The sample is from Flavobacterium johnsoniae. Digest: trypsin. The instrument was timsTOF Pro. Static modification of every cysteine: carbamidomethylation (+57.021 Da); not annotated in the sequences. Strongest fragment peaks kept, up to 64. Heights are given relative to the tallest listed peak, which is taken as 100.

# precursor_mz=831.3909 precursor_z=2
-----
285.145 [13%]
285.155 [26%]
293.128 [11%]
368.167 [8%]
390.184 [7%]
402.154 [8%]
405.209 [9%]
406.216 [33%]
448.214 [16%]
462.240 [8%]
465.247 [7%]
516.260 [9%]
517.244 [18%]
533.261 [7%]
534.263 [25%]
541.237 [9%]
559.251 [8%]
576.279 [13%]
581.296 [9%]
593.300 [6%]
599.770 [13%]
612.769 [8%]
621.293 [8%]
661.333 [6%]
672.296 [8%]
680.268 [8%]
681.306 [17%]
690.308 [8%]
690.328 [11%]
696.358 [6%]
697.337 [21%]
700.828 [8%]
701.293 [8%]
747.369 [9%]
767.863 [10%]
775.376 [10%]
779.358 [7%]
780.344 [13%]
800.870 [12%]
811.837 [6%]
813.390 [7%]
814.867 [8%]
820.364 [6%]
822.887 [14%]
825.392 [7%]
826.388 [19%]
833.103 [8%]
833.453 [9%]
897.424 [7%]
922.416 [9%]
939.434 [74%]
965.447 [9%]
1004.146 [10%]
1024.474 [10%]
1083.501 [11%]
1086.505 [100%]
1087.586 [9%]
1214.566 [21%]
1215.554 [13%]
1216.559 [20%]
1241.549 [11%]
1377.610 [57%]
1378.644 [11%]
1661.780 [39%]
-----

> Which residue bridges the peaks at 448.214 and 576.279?
Between the peaks lies a gap of 128.065, matching glutamine (Q), for which the residue mass is 128.059.

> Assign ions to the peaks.
y8 1086.51; y7 939.43; y10 1377.61; precursor 1661.78; y3 406.22; b3 285.16; y4 534.26; y9 1214.57; y5 697.34; y4-NH3 517.24; b4 448.21; precursor-NH3 2+ 822.89; b5 576.28; y7-NH3 922.42; b8 965.45; y4-H2O 516.26; b5-NH3 559.25; y6 825.39; b7-NH3 820.36

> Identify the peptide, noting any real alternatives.
NGLYQFNQYQMQK
Confidence: confident, 99%
Could also be: nothing close

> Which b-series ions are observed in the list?
b3, b4, b5 and b8.